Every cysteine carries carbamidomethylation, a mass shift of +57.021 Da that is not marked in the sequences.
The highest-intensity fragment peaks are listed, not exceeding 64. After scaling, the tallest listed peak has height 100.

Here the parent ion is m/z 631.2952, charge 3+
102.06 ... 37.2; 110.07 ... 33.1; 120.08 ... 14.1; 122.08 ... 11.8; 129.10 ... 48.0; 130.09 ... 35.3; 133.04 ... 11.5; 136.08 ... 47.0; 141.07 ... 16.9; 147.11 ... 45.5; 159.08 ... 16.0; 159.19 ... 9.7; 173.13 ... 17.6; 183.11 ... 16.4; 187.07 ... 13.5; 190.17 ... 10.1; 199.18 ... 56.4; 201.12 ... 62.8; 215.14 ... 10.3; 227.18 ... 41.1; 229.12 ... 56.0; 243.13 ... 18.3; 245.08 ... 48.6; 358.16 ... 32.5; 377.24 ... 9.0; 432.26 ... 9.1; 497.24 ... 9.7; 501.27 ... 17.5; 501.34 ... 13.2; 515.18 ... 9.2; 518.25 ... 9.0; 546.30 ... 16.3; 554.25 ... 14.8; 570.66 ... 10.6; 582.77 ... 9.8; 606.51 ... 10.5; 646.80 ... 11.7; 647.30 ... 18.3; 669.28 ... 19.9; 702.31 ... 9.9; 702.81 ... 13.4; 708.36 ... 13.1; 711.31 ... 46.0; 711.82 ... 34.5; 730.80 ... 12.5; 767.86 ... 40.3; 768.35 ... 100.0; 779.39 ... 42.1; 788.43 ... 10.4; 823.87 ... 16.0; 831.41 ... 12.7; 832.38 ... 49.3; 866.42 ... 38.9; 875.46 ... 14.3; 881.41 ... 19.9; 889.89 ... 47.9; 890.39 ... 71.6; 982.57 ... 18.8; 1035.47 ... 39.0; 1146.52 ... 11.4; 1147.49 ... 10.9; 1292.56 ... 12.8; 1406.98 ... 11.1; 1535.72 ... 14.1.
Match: IDELEEQCSEINREK
Match probability: 0.99
PTMs: only the fixed ones; Formula: C76H126N22O32S; Precursor mass error: +0.4 ppm; Bond coverage: 11 of 14; Taxon: Homo sapiens; Neutral mass: 1890.864 Da; Residues the ladder does not order: E6-Q7, E10-I11, R13-E14
Explained peaks:
102.06 ... 37.2 [imm. E]; 110.07 ... 33.1 [unassigned]; 120.08 ... 14.1 [unassigned]; 122.08 ... 11.8 [unassigned]; 129.10 ... 48.0 [y1-H2O]; 130.09 ... 35.3 [y1-NH3]; 133.04 ... 11.5 [imm. C(cam)]; 136.08 ... 47.0 [unassigned]; 141.07 ... 16.9 [unassigned]; 147.11 ... 45.5 [y1]; 159.08 ... 16.0 [unassigned]; 159.19 ... 9.7 [unassigned]; 173.13 ... 17.6 [unassigned]; 183.11 ... 16.4 [unassigned]; 187.07 ... 13.5 [unassigned]; 190.17 ... 10.1 [unassigned]; 199.18 ... 56.4 [unassigned]; 201.12 ... 62.8 [a2]; 215.14 ... 10.3 [unassigned]; 227.18 ... 41.1 [unassigned]; 229.12 ... 56.0 [b2]; 243.13 ... 18.3 [unassigned]; 245.08 ... 48.6 [unassigned]; 358.16 ... 32.5 [b3]; 377.24 ... 9.0 [unassigned]; 432.26 ... 9.1 [y3]; 497.24 ... 9.7 [unassigned]; 501.27 ... 17.5 [unassigned]; 501.34 ... 13.2 [unassigned]; 515.18 ... 9.2 [unassigned]; 518.25 ... 9.0 [y8²⁺]; 546.30 ... 16.3 [y4]; 554.25 ... 14.8 [unassigned]; 570.66 ... 10.6 [unassigned]; 582.77 ... 9.8 [unassigned]; 606.51 ... 10.5 [unassigned]; 646.80 ... 11.7 [y10²⁺]; 647.30 ... 18.3 [y10²⁺ M+1]; 669.28 ... 19.9 [unassigned]; 702.31 ... 9.9 [y11-H2O²⁺]; 702.81 ... 13.4 [y11-NH3²⁺]; 708.36 ... 13.1 [unassigned]; 711.31 ... 46.0 [y11²⁺]; 711.82 ... 34.5 [unassigned]; 730.80 ... 12.5 [unassigned]; 767.86 ... 40.3 [y12²⁺]; 768.35 ... 100.0 [unassigned]; 779.39 ... 42.1 [unassigned]; 788.43 ... 10.4 [y6]; 823.87 ... 16.0 [y13-NH3²⁺]; 831.41 ... 12.7 [unassigned]; 832.38 ... 49.3 [y13²⁺]; 866.42 ... 38.9 [unassigned]; 875.46 ... 14.3 [y7]; 881.41 ... 19.9 [unassigned]; 889.89 ... 47.9 [y14²⁺]; 890.39 ... 71.6 [y14²⁺ M+1]; 982.57 ... 18.8 [unassigned]; 1035.47 ... 39.0 [unassigned]; 1146.52 ... 11.4 [y9-NH3]; 1147.49 ... 10.9 [unassigned]; 1292.56 ... 12.8 [unassigned]; 1406.98 ... 11.1 [unassigned]; 1535.72 ... 14.1 [unassigned].

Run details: The specimen is from Homo sapiens. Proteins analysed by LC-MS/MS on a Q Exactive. Sample conditions: method: Q Exactive, LC-MS/MS. The protease used was trypsin. The experiment used HCD for fragmentation.